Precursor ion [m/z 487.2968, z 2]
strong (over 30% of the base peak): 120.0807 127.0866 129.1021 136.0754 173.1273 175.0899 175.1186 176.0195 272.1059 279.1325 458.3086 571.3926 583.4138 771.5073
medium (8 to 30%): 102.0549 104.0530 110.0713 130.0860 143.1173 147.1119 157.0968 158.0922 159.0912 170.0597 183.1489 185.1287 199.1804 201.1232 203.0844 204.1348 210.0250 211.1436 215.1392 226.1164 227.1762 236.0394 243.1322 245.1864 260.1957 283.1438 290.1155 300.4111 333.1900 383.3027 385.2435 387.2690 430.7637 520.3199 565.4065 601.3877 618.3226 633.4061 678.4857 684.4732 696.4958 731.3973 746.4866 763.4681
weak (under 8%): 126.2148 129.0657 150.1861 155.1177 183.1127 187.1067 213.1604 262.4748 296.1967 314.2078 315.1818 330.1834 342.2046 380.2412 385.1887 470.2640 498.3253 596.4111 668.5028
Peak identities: y1 +R = 175.1186, y3 +LV = 387.2690, y4 +A = 458.3086, y5 +I = 571.3926, y6 +I = 684.4732, y7 +S = 771.5073, b2 +AM = 203.0844, b3 +S = 290.1155, y1-17 = 158.0922, b3-18 = 272.1059, b4-18 = 385.1887, a2 = 175.0899, internal SII-18 = 296.1967, internal SII = 314.2078, internal SIIA = 385.2435, immonium M = 104.0530
Ranking: {"AMSIIALVR": "99%"}
PTMs: none; Molecular formula: C43H80N12O11S; Calculated mass: 972.5790 Da; Explained intensity: 31%; Bond coverage: 6 of 8; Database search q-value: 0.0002; From protein: Transmembrane protein 135 (Tmem135, Q9CYV5); Protein positions: 219-227; Order not shown by the fragments: A1-M2, L7-V8

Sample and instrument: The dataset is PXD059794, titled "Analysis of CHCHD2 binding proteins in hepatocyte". The material is from Mus musculus. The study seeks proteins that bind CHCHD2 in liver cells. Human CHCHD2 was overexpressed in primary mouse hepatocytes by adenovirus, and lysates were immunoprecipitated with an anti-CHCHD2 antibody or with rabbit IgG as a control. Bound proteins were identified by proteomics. Sample details: material: primary hepatocytes; genotype: overexpression of human CHCHD2 (adenovirus); extract: co-immunoprecipitation eluate. Protein cleavage by trypsin. Instrument = Q Exactive HF.